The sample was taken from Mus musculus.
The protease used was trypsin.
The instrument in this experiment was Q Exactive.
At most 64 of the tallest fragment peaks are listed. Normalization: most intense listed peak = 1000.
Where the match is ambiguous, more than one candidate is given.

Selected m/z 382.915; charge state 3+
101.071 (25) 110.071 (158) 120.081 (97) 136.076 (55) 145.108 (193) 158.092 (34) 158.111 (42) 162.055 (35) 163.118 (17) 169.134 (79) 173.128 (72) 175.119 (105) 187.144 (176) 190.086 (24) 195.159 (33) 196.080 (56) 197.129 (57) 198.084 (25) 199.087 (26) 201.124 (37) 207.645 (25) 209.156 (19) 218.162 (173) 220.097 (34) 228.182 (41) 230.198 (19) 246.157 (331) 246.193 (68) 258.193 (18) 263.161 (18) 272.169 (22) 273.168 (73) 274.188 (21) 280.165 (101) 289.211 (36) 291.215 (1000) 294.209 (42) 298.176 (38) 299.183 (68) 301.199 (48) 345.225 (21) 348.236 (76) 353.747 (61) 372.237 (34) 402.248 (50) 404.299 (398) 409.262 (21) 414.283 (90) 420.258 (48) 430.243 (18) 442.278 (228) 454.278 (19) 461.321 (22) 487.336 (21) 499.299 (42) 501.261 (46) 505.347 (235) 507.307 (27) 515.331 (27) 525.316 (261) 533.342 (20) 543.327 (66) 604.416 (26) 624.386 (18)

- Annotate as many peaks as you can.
  291.215 y1 +K(itraq4), 404.299 y2 +L, 505.347 y3 +T, 604.416 y4 +V, 301.199 y7^3 +PVT, 246.157 b1 +(itraq4)-T, 442.278 b3 +PV, 543.327 b4 +T, 274.188 y1-NH3, 487.336 y3-H2O, 525.316 b4-H2O, 624.386 b5-H2O, 218.162 a1, 414.283 a3, 515.331 a4, 169.134 int. PV-CO, 173.128 int. VT-CO, 197.129 int. PV, 201.124 int. VT, 280.165 int. PVT-H2O, 298.176 int. PVT, 145.108 cleaved tag

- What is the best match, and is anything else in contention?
  (itraq4)-TPVTVTLK(itraq4) [very strong, 99%]